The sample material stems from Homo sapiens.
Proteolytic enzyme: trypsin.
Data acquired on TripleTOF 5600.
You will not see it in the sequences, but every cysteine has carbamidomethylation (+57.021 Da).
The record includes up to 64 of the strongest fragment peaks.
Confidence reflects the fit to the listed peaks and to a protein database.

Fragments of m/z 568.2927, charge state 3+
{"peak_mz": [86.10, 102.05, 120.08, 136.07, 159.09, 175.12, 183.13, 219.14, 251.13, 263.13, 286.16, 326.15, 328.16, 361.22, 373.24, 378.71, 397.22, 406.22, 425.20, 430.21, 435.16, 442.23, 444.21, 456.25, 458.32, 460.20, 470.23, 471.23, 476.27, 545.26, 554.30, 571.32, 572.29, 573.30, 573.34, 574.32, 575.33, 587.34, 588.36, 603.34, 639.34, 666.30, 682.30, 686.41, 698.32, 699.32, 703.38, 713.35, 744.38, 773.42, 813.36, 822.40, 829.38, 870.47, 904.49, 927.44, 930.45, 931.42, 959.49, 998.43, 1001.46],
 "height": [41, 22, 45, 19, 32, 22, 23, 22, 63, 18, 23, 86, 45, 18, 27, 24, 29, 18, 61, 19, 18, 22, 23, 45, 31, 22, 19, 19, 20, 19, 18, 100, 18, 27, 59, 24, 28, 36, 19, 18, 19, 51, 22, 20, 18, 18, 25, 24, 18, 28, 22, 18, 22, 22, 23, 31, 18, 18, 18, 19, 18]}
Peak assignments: y4 = 458.32 | y5 +E = 587.34 | y6 +W = 773.42 | y8 +GE = 959.49 | b7 = 744.38 | b9 +GE = 930.45 | b4-18 = 425.20 | b6-18 = 639.34 | a1 = 102.05 | immonium L/I = 86.10
Candidate peptides:
* EEIALTSGEWEVLAR (0.90)
Monoisotopic mass: 1701.8574 Da
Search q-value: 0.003
Order taken from the database: E1-S7, G8-E9, V12-R15